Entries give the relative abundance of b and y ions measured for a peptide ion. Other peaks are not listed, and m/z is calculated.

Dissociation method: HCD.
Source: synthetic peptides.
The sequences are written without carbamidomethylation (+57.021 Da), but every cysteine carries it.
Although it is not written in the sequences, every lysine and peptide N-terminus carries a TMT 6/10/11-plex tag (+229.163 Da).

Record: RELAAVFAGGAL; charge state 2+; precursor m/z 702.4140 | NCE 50
132.102 [763] "y1"
203.139 [305] "y2"
260.160 [14] "y3"
386.271 [263] "b1"
435.274 [624] "b6(2+)"
508.808 [250] "b7(2+)"
515.314 [180] "b2"
544.327 [83] "b8(2+)"
572.837 [28] "b9(2+)"
628.398 [194] "b3"
699.435 [596] "b4"
770.472 [999] "b5"
869.541 [319] "b6"
1016.609 [55] "b7"

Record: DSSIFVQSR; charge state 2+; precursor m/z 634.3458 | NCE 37
175.119 [270] "y1"
262.151 [80] "y2"
345.197 [220] "b1"
390.210 [90] "y3"
432.229 [70] "b2"
489.278 [80] "y4"
519.261 [320] "b3"
632.345 [829] "b4"
636.346 [130] "y5"
749.430 [100] "y6"
779.414 [999] "b5"
836.462 [110] "y7"
878.482 [370] "b6"
923.495 [729] "y8"
1006.541 [130] "b7"

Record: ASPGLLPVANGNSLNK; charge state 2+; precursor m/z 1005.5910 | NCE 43
301.207 [949] "b1"
376.276 [410] "y1"
388.239 [999] "b2"
485.292 [30] "b3"
490.319 [360] "y2"
542.314 [699] "b4"
603.403 [150] "y3"
655.398 [879] "b5"
690.435 [180] "y4"
768.482 [440] "b6"
804.478 [60] "y5"
861.499 [120] "y6"
865.534 [50] "b7"
964.603 [40] "b8"
975.542 [90] "y7"
1046.579 [140] "y8"
1145.648 [20] "y9"
1242.700 [180] "y10"

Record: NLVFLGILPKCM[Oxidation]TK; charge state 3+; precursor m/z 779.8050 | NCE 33
344.213 [370] "b1"
376.276 [370] "y1"
457.297 [529] "b2"
477.323 [100] "y2"
556.366 [669] "b3"
619.854 [999] "y6(2+)"
624.359 [40] "y3"
676.396 [310] "y7(2+)"
703.434 [390] "b4"
732.938 [60] "y8(2+)"
761.448 [360] "y9(2+)"
777.513 [180] "b10(2+)"
784.389 [70] "y4"
816.518 [310] "b5"
817.991 [150] "y10(2+)"
857.528 [70] "b11(2+)"
873.540 [360] "b6"
891.525 [240] "y11(2+)"
941.059 [130] "y12(2+)"
986.624 [290] "b7"
997.601 [50] "y13(2+)"
1099.708 [220] "b8"
1238.700 [140] "y6"
1351.784 [20] "y7"

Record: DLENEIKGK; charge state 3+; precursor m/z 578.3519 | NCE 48
345.197 [999] "b1"
376.276 [150] "y1"
395.781 [30] "y3(2+)"
433.297 [390] "y2"
452.323 [30] "y4(2+)"
458.281 [200] "b2"
573.866 [10] "y6(2+)"
587.324 [250] "b3"
701.367 [180] "b4"
830.409 [210] "b5"
943.493 [40] "b6"

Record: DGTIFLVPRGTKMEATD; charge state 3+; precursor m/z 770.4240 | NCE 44
134.045 [20] "y1"
235.092 [70] "y2"
345.197 [440] "b1"
402.219 [240] "b2"
503.266 [839] "b3"
614.866 [20] "b9(2+)"
616.350 [999] "b4"
667.850 [30] "y10(2+)"
763.419 [829] "b5"
847.461 [40] "y13(2+)"
876.503 [290] "b6"
975.571 [130] "b7"
983.037 [30] "y16(2+)"
1081.540 [60] "y8"
1334.694 [30] "y10"
1693.914 [20] "y13"

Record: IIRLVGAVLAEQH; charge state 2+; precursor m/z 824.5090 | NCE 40
156.077 [999] "y1"
284.135 [40] "y2"
343.254 [120] "b1"
413.178 [30] "y3"
441.310 [20] "b6(2+)"
456.338 [60] "b2"
476.829 [140] "b7(2+)"
484.215 [40] "y4"
526.363 [270] "b8(2+)"
582.905 [300] "b9(2+)"
597.299 [20] "y5"
612.439 [50] "b3"
618.424 [230] "b10(2+)"
682.945 [160] "b11(2+)"
725.523 [30] "b4"
746.974 [40] "b12(2+)"
881.613 [20] "b6"
952.651 [90] "b7"
1051.719 [130] "b8"
1164.803 [70] "b9"
1235.840 [60] "b10"
1364.883 [170] "b11"
1492.941 [50] "b12"